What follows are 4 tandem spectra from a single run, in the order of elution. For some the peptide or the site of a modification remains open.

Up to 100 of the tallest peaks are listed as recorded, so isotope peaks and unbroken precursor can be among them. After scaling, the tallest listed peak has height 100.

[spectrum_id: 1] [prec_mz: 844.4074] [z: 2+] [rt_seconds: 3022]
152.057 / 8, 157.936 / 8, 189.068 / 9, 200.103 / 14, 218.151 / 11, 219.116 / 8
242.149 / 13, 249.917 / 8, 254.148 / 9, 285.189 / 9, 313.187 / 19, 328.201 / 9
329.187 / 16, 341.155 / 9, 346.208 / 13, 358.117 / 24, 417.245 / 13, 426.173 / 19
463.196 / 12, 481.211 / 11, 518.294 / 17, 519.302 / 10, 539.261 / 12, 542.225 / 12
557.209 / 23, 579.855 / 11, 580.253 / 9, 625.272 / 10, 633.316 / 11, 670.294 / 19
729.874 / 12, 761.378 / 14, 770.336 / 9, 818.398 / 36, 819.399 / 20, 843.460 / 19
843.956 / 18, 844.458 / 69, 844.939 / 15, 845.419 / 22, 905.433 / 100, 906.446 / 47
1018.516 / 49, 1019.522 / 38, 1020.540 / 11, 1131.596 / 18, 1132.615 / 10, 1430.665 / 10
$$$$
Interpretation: M[Oxidation]GH[Oxidation]AGALISGGADTAQAK
Chance of being right: 75%
Peak annotations: 200.103 = internal-AQ, 218.151 = y(2), 242.149 = internal-GAL, 313.187 = internal-AGAL, 346.208 = y(3), 358.117 = b(3), 417.245 = y(4), 518.294 = y(5), 519.302 = y(5) M+1, 557.209 = b(6), 633.316 = y(6), 670.294 = b(7), 761.378 = y(8), 818.398 = y(9), 819.399 = y(9) M+1, 905.433 = y(10), 1018.516 = y(11), 1019.522 = y(11) M+1, 1131.596 = y(12)

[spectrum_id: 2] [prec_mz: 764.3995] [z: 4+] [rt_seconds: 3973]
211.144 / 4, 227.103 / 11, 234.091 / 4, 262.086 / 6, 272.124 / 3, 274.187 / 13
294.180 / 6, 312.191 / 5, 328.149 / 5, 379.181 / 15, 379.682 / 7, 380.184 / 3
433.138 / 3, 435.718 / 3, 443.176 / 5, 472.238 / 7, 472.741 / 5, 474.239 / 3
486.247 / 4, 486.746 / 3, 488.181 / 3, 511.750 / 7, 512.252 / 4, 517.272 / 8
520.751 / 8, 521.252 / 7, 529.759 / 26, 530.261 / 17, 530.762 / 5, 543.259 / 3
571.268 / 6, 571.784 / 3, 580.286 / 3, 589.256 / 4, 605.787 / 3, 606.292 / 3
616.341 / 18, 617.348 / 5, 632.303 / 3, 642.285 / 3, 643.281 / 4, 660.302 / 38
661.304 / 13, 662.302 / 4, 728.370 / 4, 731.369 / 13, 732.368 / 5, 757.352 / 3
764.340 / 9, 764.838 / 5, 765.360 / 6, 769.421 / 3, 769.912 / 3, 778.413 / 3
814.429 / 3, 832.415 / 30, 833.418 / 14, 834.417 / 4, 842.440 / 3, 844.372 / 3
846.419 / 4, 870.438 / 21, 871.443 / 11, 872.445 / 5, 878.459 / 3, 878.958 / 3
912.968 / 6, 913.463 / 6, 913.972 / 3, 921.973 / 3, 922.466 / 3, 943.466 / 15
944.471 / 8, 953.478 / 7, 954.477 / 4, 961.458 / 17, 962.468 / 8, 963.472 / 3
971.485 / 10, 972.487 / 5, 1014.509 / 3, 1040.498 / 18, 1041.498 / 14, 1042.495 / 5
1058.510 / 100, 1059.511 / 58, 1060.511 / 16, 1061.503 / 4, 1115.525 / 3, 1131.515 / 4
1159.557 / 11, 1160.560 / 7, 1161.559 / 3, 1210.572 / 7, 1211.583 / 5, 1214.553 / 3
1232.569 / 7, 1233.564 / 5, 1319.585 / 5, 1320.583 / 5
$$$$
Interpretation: unidentified

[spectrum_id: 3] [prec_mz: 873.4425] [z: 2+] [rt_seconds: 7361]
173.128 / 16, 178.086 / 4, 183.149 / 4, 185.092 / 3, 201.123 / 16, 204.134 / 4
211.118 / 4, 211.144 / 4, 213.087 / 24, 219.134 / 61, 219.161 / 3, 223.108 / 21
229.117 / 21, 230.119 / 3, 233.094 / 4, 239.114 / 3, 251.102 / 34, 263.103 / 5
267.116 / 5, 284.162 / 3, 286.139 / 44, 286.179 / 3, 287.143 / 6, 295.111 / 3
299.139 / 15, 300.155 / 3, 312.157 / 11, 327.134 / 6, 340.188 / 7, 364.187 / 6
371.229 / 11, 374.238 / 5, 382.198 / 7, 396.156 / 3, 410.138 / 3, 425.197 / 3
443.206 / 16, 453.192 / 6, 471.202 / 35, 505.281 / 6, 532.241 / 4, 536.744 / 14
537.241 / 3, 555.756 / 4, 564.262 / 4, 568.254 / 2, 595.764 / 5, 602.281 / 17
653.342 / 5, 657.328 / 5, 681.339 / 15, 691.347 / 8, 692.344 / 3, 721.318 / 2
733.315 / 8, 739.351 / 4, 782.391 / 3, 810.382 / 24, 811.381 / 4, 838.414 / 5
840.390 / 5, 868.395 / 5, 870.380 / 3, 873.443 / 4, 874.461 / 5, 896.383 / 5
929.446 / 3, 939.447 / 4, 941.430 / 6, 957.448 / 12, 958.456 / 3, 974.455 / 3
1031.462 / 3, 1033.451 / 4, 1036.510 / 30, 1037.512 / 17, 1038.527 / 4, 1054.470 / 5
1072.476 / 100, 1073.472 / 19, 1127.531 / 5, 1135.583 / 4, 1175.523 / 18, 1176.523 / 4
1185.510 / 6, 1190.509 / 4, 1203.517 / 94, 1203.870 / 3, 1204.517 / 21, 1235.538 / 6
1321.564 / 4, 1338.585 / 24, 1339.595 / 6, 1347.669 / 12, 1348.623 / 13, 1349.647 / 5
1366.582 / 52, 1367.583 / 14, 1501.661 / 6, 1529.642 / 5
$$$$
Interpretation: unknown

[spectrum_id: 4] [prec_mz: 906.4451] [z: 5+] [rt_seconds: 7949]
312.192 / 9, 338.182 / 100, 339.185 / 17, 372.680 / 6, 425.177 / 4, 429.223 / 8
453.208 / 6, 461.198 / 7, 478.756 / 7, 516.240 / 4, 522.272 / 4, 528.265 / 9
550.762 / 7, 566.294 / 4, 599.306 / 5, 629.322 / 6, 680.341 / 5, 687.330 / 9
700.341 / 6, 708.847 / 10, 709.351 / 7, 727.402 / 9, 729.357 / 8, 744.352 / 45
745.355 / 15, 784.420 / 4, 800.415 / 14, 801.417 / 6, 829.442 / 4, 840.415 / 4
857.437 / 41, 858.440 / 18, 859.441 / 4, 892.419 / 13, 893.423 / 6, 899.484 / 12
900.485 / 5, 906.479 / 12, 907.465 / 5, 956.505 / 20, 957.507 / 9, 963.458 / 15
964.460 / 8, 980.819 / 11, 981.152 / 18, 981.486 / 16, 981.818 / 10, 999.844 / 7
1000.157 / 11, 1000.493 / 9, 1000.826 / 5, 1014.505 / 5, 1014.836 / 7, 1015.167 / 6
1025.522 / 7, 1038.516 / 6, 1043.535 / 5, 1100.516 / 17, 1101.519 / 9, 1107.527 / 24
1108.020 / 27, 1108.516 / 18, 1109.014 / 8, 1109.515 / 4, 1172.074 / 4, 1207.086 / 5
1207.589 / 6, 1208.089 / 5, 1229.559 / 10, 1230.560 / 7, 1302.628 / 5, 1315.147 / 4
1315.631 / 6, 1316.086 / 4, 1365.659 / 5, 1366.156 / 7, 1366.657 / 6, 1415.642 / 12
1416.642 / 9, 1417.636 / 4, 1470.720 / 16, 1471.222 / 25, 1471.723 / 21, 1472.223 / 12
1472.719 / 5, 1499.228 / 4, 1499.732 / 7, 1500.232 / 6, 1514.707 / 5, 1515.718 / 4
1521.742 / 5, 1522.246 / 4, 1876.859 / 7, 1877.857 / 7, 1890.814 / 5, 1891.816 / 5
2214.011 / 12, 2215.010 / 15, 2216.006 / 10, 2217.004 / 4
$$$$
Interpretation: K[Carbamidomethyl]ADGSLDLVSTSNAATPLTTDAKPLLTC[Carbamidomethyl]DVWEHAYYIDYR
Chance of being right: 50%
Could also be: [Carbamidomethyl]-KADGSLDLVSTSNAATPLTTDAKPLLTC[Carbamidomethyl]DVWEHAYYIDYR, probability 20%
Peak annotations under the best match: 312.192 = internal-TPL, 338.182 = y(2), 339.185 = y(2) M+1, 372.680 = b(7) 2+, 429.223 = b(8) 2+, 453.208 = y(3), 478.756 = b(9) 2+, 516.240 = b(5), 522.272 = b(10) 2+, 528.265 = internal-PLTTD, 550.762 = y(8) 2+, 566.294 = y(4), 599.306 = internal-PLTTDA, 629.322 = b(6), 700.341 = b(14)-NH3 2+, 708.847 = b(14) 2+, 709.351 = b(14) 2+ M+1, 729.357 = y(5), 744.352 = b(7), 745.355 = b(7) M+1, 829.442 = a(8), 840.415 = b(8)-NH3, 857.437 = b(8), 858.440 = b(8) M+1, 859.441 = b(8) M+2, 892.419 = y(6), 893.423 = y(6) M+1, 956.505 = b(9), 957.507 = b(9) M+1, 963.458 = y(7), 964.460 = y(7) M+1, 980.819 = y(24) 3+, 981.152 = y(24) 3+ M+1, 981.486 = y(24) 3+ M+2, 981.818 = y(24) 3+ M+3, 1014.505 = y(25) 3+, 1014.836 = y(25) 3+ M+1, 1015.167 = y(25) 3+ M+2, 1025.522 = b(10)-H2O, 1043.535 = b(10), 1100.516 = y(8), 1101.519 = y(8) M+1, 1107.527 = y(17) 2+, 1108.020 = y(17) 2+ M+1, 1108.516 = y(17) 2+ M+2, 1109.014 = y(17) 2+ M+3, 1207.086 = y(19) 2+, 1207.589 = y(19) 2+ M+1, 1208.089 = y(19) 2+ M+2, 1229.559 = y(9), 1230.560 = y(9) M+1, 1365.659 = y(22) 2+, 1366.156 = y(22) 2+ M+1, 1366.657 = y(22) 2+ M+2, 1415.642 = y(10), 1416.642 = y(10) M+1, 1417.636 = y(10) M+2, 1470.720 = y(24) 2+, 1471.222 = y(24) 2+ M+1, 1471.723 = y(24) 2+ M+2, 1472.223 = y(24) 2+ M+3, 1499.228 = b(29)-NH3 2+, 1499.732 = b(29)-NH3 2+ M+1, 1500.232 = b(29)-NH3 2+ M+2, 1514.707 = y(11), 1515.718 = y(11) M+1, 1890.814 = y(14), 1891.816 = y(14) M+1, 2214.011 = y(17), 2215.010 = y(17) M+1, 2216.006 = y(17) M+2, 2217.004 = y(17) M+3

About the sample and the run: Origin (species): Cupriavidus metallidurans CH34. Sample details: medium: Tris-buffered mineral salt medium with sodium gluconate. Digest: trypsin. Spectra from Orbitrap Exploris 480, fragmentation method HCD.